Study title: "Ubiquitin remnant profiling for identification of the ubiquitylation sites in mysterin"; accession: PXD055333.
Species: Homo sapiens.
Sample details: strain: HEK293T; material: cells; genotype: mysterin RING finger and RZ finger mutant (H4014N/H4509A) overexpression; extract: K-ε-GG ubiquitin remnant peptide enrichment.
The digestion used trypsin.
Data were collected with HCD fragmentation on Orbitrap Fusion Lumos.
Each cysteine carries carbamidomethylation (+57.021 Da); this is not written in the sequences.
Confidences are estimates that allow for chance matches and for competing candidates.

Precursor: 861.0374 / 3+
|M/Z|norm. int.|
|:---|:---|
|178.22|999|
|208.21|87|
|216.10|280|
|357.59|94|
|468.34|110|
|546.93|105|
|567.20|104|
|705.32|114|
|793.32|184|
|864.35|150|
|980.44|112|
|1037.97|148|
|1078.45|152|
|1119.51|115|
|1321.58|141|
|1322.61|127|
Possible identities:
1) TNYEGPYYICK[GG]DVAAEEECR 0.60
Fragment ions: 216.10 is b2; 793.32 is y6; 864.35 is y7; 1078.45 is y9